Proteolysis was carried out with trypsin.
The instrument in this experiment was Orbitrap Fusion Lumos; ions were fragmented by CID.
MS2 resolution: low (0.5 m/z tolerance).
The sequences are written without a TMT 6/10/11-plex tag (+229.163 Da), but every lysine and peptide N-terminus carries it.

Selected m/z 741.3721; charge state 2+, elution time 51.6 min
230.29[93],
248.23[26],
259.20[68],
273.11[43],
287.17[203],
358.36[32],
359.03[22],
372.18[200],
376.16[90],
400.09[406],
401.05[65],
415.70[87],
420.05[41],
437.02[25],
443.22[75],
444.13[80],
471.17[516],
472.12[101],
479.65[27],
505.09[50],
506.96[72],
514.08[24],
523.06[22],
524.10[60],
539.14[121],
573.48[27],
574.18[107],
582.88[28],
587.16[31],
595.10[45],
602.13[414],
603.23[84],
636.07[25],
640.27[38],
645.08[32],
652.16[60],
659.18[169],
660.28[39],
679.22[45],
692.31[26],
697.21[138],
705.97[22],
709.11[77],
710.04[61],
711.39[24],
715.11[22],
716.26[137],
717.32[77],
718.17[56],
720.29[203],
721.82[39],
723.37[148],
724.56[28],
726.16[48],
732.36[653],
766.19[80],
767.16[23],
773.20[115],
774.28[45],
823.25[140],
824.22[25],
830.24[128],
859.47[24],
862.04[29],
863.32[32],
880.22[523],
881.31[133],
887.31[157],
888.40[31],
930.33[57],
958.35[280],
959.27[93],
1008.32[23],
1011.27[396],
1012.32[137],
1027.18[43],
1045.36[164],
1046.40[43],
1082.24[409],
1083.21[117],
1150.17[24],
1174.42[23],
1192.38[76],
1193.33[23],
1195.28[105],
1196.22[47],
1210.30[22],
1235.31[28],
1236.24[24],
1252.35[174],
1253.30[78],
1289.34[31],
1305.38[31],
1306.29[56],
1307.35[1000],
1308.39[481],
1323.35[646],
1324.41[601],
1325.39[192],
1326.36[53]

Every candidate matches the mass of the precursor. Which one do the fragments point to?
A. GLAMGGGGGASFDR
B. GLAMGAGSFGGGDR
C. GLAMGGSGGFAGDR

A, namely GLAMGGGGGASFDR. Per candidate, the matched b and y ions number 24 for A, 12 for B and 15 for C.

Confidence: confident, 99%
What each peak is: b13 1307.35; precursor-18^2 732.36; y10 880.22; b3 471.17; b13+i 1308.39; b4 602.13; y12 1082.24; b2 400.09; y11 1011.27; b10 958.35; b1 287.17; a2 372.18; b5 659.18; b11 1045.36; b9 887.31; y9 823.25; y11+i 1012.32; b6 716.26; y10+i 881.31; b8 830.24; y12+i 1083.21; b7 773.20; a4 574.18; y13 1195.28; b3+i 472.12; b10+i 959.27; b4+i 603.23; y8 766.19; y7 709.11; b6+i 717.32; b12 1192.38; a3 443.22; b2+i 401.05; y4 524.10; y6 652.16; a10 930.33; y13+i 1196.22; y5 595.10; b7+i 774.28; b11+i 1046.40; y3-17 420.05; b5+i 660.28; b9+i 888.40; y9+i 824.22; y3 437.02; b12-18 1174.42; b12+i 1193.33; y8+i 767.16